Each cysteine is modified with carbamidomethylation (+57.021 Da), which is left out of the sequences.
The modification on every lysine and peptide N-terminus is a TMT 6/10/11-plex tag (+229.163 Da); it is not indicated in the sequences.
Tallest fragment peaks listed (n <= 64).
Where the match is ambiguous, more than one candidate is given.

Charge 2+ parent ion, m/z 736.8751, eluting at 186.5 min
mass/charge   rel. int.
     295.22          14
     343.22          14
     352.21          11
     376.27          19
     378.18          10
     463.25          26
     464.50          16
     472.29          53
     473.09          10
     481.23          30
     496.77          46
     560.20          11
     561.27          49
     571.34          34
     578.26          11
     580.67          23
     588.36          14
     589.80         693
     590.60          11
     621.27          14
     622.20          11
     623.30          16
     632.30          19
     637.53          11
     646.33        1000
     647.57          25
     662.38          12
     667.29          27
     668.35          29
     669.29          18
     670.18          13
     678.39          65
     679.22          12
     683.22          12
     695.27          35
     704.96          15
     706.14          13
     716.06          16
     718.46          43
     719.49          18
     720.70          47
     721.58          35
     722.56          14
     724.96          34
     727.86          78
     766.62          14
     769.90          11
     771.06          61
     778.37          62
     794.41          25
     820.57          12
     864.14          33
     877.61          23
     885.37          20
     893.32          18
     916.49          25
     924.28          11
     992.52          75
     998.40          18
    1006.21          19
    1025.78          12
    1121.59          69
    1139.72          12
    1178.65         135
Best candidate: TYNAVDVEGLY (fairly high)
Theoretical neutral mass: 1471.7398 Da
Mass error: -2.8 ppm
Matched intensity: 16%
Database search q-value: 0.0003
Precursor neutral mass: 1471.736 Da
Order not shown by the fragments: T1-A4, D6-V7, L10-Y11
Annotation:
463.25,y4-H2O
481.23,y4
695.27,y6
727.86,precursor-H2O++
778.37,b5
794.41,y7
992.52,b7
1121.59,b8
1178.65,b9

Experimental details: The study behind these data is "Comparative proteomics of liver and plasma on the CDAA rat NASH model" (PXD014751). The material is from Rattus norvegicus. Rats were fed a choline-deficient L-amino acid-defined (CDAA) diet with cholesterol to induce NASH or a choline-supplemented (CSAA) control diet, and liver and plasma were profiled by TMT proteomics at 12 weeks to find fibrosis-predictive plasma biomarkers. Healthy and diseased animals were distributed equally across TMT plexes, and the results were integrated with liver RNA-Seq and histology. Conditions of this sample: strain: Han Wistar (RjHan:WI); time: 12 weeks on diet; diet: CDAA and CSAA animals mixed in one TMT plex. Digested with trypsin. Spectra from Orbitrap Fusion Lumos, fragmentation method CID. Fragment tolerance: 0.5 m/z.